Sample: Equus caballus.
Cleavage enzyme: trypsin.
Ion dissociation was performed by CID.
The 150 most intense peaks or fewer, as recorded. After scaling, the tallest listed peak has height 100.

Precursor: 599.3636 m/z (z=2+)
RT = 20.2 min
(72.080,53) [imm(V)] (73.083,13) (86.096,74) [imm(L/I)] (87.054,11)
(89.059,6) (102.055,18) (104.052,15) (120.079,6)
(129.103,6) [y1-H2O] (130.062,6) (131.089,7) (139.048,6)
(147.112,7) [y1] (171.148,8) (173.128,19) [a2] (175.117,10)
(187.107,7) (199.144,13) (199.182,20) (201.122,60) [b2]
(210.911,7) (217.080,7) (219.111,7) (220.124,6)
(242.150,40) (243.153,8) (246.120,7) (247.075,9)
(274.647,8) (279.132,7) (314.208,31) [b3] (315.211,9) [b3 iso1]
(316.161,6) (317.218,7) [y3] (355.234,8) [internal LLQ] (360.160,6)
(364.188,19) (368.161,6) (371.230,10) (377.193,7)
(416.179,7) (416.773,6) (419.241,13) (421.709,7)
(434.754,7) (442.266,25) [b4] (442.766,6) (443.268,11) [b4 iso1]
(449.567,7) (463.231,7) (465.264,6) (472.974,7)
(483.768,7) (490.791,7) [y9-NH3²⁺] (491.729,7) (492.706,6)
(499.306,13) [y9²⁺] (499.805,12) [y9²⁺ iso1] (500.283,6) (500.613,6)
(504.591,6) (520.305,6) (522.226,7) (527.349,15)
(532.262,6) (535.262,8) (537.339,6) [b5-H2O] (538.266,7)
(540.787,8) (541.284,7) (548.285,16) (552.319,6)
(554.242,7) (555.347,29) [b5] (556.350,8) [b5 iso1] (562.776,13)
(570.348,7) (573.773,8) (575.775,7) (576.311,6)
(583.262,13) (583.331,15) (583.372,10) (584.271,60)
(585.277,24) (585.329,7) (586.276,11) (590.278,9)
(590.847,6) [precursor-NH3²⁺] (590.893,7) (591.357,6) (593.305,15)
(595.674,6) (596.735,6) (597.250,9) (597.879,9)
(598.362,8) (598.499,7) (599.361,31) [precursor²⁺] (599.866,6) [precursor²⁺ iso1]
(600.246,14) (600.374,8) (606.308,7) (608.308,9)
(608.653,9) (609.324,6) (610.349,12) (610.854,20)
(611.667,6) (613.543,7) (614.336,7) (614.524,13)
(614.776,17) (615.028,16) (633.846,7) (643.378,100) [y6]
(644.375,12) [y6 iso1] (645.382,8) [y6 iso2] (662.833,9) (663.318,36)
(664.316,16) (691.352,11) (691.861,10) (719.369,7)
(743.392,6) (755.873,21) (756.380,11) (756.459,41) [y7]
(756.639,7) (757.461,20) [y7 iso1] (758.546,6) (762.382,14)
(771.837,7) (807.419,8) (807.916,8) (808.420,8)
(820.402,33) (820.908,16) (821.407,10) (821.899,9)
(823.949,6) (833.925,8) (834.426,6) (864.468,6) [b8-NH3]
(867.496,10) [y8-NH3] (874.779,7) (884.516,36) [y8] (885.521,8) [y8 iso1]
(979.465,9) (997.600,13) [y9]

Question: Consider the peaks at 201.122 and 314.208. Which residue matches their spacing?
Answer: The residue matching the gap of 113.086 is leucine or isoleucine (L/I), residue mass 113.084.

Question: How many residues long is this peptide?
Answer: Number of residues: 11.

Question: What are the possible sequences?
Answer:
* SLLQLPQTAVK (99%)

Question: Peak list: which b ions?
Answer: b2, b3, b4 and b5.

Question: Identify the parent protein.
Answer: Sperm acrosome developmental regulator (TSC22D4, A0A3Q2GUM4), residues 96 to 106.

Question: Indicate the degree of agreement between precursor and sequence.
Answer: The deviation from the calculated m/z of 599.3637 is -0.2 ppm.